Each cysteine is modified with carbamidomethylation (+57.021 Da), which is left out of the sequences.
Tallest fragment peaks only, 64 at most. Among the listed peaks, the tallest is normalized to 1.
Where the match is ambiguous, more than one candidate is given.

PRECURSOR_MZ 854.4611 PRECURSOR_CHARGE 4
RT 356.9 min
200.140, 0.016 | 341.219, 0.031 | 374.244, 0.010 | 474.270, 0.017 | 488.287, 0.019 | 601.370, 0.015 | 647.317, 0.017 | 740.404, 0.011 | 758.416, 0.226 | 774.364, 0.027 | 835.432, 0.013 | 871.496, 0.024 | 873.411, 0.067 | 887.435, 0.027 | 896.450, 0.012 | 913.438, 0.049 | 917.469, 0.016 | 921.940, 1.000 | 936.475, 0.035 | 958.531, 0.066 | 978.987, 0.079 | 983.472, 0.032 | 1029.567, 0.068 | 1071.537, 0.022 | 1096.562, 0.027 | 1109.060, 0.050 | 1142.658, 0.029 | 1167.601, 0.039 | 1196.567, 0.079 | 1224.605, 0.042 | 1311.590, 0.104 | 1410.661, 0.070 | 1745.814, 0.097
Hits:
1. EKDDELGPVIAGPPAGASSPLASLLASLPASASLGR: highly likely, 90%
Backbone bonds with an ion: 10 of 35; Protein: Ubiquitin carboxyl-terminal hydrolase family 2 protein (BN1205_083190, V4ZIR0); Protein positions: 478-513; Protein's organism: Toxoplasma gondii; Residues the ladder does not order: E1-V9, P13-S19, P20-L24, P29-R36
Identified fragments: 341.219 is internal-VIAG | 740.404 is y8-18 | 758.416 is y8 | 871.496 is y9 | 887.435 is b19-18(2+) | 896.450 is b19(2+) | 958.531 is y10 | 983.472 is b9 | 1029.567 is y11 | 1071.537 is b23-18(2+) | 1096.562 is b10 | 1142.658 is y12 | 1167.601 is b11 | 1224.605 is b12

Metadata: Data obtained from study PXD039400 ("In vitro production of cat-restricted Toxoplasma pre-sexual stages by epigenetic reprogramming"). Species listed for the study: Homo sapiens and Toxoplasma gondii RH. Recorded for this sample: strain: RH AP2XII-1 mAID / AP2XI-2 mAID; material: infected human foreskin fibroblast cells; genotype: AP2XII-1 and AP2XI-2 conditional double knockdown (auxin-inducible degron); treatment: indole-3-acetic acid (AP2 depletion); time: 48 h; medium: DMEM with 10% fetal bovine serum. The proteins were cleaved with trypsin. The instrument was Q Exactive HF.